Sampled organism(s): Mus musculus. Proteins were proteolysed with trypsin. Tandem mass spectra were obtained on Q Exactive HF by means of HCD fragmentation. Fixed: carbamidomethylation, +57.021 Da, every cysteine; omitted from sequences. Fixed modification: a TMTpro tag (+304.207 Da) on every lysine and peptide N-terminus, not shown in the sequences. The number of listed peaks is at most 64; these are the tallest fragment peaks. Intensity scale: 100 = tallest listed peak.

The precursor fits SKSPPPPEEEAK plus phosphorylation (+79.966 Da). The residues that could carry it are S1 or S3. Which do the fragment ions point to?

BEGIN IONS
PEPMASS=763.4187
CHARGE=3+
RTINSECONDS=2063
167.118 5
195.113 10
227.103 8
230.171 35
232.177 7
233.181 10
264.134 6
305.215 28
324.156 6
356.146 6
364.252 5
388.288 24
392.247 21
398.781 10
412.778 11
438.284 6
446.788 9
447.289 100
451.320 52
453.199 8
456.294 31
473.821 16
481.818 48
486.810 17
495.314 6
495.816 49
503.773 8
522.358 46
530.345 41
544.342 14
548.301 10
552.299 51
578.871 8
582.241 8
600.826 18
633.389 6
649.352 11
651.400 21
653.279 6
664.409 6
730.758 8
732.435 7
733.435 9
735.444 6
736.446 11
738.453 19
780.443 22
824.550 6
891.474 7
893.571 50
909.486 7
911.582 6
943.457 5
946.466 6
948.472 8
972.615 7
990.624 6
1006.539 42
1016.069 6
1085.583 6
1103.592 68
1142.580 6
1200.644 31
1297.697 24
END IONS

The site is S3: SKS[Phospho]PPPPEEEAK. On the basis of b1 at 392.247, b2 2+ at 412.778 and b2 at 824.550, the site that fits is S3, not S1.

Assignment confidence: very strong, 99%
Ion assignments:
- 167.118: int. PP-CO
- 195.113: int. PP
- 227.103: int. PE
- 305.215: cleaved tag
- 324.156: int. PPE
- 356.146: int. PEE
- 364.252: a1
- 392.247: b1
- 412.778: b2 2+
- 447.289: b3-H3PO4 2+
- 451.320: y1
- 453.199: int. PPEE
- 495.816: b4-H3PO4 2+
- 503.773: y6 2+
- 522.358: y2
- 544.342: b5-H3PO4 2+
- 552.299: y7 2+
- 582.241: int. PPEEE
- 600.826: y8 2+
- 633.389: y3-H2O
- 649.352: y9 2+
- 651.400: y3
- 653.279: int. PPEEEA
- 730.758: precursor-H3PO4 3+
- 780.443: y4
- 824.550: b2
- 891.474: y5-H2O
- 893.571: b3-H3PO4
- 909.486: y5
- 990.624: b4-H3PO4
- 1006.539: y6
- 1085.583: y7-H2O
- 1103.592: y7
- 1200.644: y8
- 1297.697: y9